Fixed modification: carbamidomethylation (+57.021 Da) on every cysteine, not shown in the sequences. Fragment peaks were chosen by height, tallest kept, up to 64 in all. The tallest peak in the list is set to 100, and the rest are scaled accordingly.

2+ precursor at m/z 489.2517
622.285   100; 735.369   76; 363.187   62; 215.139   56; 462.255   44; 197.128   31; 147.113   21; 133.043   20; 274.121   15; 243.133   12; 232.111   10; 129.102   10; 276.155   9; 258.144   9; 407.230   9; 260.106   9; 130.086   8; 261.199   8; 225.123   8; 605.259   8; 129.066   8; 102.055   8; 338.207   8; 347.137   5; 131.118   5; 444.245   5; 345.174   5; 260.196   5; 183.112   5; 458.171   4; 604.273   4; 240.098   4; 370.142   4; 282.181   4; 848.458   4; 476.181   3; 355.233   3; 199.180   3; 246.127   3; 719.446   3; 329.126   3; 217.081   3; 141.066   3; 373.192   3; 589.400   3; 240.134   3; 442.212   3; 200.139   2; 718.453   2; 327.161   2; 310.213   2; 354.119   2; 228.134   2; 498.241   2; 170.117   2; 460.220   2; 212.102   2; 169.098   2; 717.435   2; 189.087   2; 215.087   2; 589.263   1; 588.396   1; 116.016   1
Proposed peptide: ELLCVSEK
Estimated confidence: 99%
Mods: only the fixed ones
Calculated monoisotopic mass: 976.4899 Da
Error: -1.1 ppm
Matched intensity: 80%
Bonds covered: 7 of 7
Measured neutral mass: 976.489 Da
Order not shown by the fragments: none
Ion assignments: 102.055 (a1); 129.102 (y1-H2O); 130.086 (y1-NH3); 133.043 (immonium C(cam)); 147.113 (y1); 189.087 (int SE-CO); 215.139 (a2); 217.081 (int SE); 225.123 (b2-H2O); 232.111 (int CV-CO); 243.133 (b2); 246.127 (int LC-CO); 258.144 (y2-H2O); 260.106 (int CV); 274.121 (int LC); 276.155 (y2); 329.126 (int CVS-H2O); 338.207 (b3-H2O); 345.174 (y3-H2O); 347.137 (int CVS); 363.187 (y3); 373.192 (int LCV); 444.245 (y4-H2O); 460.220 (int LCVS); 462.255 (y4); 476.181 (int CVSE); 498.241 (b4-H2O); 604.273 (y5-H2O); 605.259 (y5-NH3); 622.285 (y5); 735.369 (y6); 848.458 (y7)

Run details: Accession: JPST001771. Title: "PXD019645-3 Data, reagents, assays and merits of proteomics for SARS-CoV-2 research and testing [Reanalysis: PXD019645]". The study provides deep proteomes of cell line models used in SARS-CoV-2 research (Calu-3, Caco-2, ACE2-transfected A549, Vero E6) and follows proteome changes upon SARS-CoV-2 infection of Vero E6 cells. It also builds spectral libraries for DIA and PRM assays of viral proteins. Digestion protease: trypsin. Data were collected on Orbitrap Fusion Lumos.